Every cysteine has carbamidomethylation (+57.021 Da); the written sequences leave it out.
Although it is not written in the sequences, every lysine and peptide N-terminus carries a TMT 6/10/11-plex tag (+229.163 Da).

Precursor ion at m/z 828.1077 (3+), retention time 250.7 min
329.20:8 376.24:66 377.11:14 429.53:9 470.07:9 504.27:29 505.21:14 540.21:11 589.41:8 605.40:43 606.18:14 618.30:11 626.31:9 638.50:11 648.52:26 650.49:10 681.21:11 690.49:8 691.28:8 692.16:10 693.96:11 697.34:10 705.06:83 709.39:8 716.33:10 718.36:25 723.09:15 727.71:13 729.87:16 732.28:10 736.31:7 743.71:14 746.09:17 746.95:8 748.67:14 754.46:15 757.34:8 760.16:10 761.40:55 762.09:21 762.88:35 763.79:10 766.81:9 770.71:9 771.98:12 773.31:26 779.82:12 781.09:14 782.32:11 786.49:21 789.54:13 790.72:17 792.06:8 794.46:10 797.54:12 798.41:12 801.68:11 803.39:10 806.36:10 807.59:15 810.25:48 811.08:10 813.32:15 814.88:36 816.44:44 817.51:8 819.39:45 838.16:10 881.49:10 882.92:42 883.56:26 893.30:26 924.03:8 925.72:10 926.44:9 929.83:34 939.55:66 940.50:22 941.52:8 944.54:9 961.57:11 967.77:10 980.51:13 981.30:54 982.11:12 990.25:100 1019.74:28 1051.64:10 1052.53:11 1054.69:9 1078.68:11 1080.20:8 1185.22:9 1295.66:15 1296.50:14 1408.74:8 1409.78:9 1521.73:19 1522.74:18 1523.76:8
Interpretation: FYPEDVADELIQDITQK (0.99)
Elemental formula: C107[13C]8H178N22[15N]2O36
Theoretical neutral mass: 2481.3045 Da
Backbone bonds with an ion: 11 of 16
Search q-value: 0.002
Neutral mass: 2481.301 Da
Order not fixed by the main ion series: F1-Y2, P3-D5, D8-E9, Q12-D13
Matched peaks: 990.25 = b15²⁺, 705.06 = b10²⁺, 939.55 = b14²⁺, 376.24 = y1, 761.40 = b11²⁺, 981.30 = b15-H2O²⁺, 816.44 = b12-H2O²⁺ or y5-NH3, 605.40 = y3, 882.92 = b13²⁺, 504.27 = y2, 648.52 = b9²⁺, 718.36 = y4, 1521.73 = b11, 1522.74 = b11 iso1, 1295.66 = b9, 1296.50 = b9 iso1, 377.11 = y1 iso1, 980.51 = b6, 961.57 = y6, 801.68 = y12²⁺, 540.21 = b2, 881.49 = b5, 716.33 = y10²⁺, 1051.64 = b7, 944.54 = y6-NH3, 1409.78 = b10 iso1, 1408.74 = b10

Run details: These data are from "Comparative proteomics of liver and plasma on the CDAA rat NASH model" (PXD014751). The sample is from Rattus norvegicus. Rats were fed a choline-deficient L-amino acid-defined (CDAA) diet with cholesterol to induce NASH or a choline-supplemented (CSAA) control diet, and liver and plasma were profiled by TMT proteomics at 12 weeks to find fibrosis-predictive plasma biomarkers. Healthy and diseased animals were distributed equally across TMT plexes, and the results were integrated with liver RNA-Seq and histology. Experimental condition: strain: Han Wistar (RjHan:WI); time: 12 weeks on diet; diet: CDAA and CSAA animals mixed in one TMT plex. Enzyme: trypsin. Spectra were acquired by CID fragmentation; the instrument was Orbitrap Fusion Lumos. Fragment masses are of low resolution, good to about 0.5 m/z.